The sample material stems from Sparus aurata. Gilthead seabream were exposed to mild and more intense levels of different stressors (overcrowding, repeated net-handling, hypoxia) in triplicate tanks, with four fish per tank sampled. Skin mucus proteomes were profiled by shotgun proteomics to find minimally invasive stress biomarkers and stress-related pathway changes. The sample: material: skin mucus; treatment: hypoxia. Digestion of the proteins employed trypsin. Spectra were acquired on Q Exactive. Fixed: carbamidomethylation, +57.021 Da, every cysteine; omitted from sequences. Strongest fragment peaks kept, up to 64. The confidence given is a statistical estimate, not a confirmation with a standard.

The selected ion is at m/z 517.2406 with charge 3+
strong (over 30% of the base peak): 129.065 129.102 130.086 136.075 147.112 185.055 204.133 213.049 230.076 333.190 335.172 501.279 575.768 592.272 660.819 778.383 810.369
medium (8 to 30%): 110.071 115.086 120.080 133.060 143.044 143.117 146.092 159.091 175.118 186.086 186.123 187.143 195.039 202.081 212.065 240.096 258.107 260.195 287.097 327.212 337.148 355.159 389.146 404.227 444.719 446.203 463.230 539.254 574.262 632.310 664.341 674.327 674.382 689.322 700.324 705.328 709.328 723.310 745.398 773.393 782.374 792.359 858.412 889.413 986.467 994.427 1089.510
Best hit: DNGIRPSSMEQMGK
Chance of being right: 99%
Elemental formula: C61H104N20O23S2; Theoretical neutral mass: 1548.7025 Da; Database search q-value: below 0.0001; Organism: Sparus aurata; Order not shown by the fragments: D1-N2, P6-S8
Assigned peaks:
y1-H2O: 129.102
y1-NH3: 130.086
y1: 147.112
y2-H2O: 186.123
a2: 202.081
y2: 204.133
b2-H2O: 212.065
b2-NH3: 213.049
b2: 230.076
internal EQ-H2O: 240.096
internal EQ: 258.107
b3: 287.097
internal GIR: 327.212
y3: 335.172
internal MEQ: 389.146
y4-NH3: 446.203
y4: 463.230
b5-NH3: 539.254
y5-H2O: 574.262
y10^2: 575.768
y5: 592.272
y11^2: 632.310
y12^2: 660.819
y13-NH3^2: 709.328
y6: 723.310
b8-NH3: 810.369
y9: 994.427